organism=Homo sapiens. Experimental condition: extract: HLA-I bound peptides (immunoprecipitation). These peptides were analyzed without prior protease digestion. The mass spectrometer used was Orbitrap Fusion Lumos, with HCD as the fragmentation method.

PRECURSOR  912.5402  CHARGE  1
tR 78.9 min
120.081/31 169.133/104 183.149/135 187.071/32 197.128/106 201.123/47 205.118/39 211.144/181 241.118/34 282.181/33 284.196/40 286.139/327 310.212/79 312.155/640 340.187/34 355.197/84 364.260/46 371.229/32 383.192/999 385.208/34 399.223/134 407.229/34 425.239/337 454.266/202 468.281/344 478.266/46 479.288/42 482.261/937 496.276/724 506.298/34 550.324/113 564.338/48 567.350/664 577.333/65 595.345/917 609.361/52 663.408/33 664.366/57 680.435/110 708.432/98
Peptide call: LPVDAVISV
Confidence: very high
Modifications: none
Precursor mass error: +0.2 ppm
Matched intensity: 86%
Bonds covered: 6 of 8
Organism: Homo sapiens
Order not fixed by the main ion series: L1-P2, S8-V9
Peaks accounted for: 183.149 = a2; 205.118 = y2; 211.144 = b2; 284.196 = int. AVI; 286.139 = int. VDA; 310.212 = b3; 312.155 = int. PVD; 371.229 = int. AVIS; 383.192 = int. PVDA; 385.208 = int. VDAV; 399.223 = int. DAVI; 407.229 = b4-H2O; 425.239 = b4; 468.281 = a5; 478.266 = b5-H2O; 482.261 = int. PVDAV; 496.276 = b5; 567.350 = a6; 577.333 = b6-H2O; 595.345 = b6; 680.435 = a7; 708.432 = b7